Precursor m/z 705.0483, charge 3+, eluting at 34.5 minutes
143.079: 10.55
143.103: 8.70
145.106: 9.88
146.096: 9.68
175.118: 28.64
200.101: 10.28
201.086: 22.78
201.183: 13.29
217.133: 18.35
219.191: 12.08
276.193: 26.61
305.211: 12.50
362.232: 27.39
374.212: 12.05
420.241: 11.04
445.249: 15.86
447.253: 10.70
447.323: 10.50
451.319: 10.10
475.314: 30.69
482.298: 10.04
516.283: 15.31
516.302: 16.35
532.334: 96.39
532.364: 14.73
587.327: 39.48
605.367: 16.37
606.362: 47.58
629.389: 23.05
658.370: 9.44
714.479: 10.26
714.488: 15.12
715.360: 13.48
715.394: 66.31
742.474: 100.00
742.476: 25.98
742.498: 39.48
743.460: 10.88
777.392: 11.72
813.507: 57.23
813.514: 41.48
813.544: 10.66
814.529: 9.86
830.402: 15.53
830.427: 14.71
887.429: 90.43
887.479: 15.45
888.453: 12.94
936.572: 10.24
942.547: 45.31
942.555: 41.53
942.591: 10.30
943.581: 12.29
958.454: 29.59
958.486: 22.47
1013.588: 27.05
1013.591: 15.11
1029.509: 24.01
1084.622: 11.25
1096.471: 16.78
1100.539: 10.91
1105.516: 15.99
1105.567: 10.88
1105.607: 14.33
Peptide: [+304.2054]-GLGPLAEAAAAGDGAAAAGAAR (99%)
Mods: an iTRAQ 8-plex tag on the N-terminus | Chemical formula: C82[13C]7H149N28[15N]O30 | Monoisotopic mass: 2112.1230 Da | Precursor mass error: +0.0 ppm | Explained intensity: 49% | Bonds covered: 19 of 21 | Organism: Felis catus | Precursor neutral mass: 2112.123 Da | Order not fixed by the main ion series: G19-A21
Marked peaks:
175.118  y1
374.212  y4
445.249  y5
516.283  y6
587.327  y7
658.370  y8
715.394  y9
830.402  y10
887.429  y11
958.486  y12
1029.509  y13
1100.539  y14
362.232  b1
475.314  b2
532.334  b3
629.389  b4
742.476  b5
813.514  b6
942.555  b7
1013.591  b8
1084.622  b9
447.323  a2
714.479  a5
200.101  internal AAG
201.086  internal AE
305.211  intact tag

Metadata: The specimen is from Felis catus. Recorded for this sample: time: 7 days post-infection. The digest was prepared with trypsin. Acquired on TripleTOF 5600.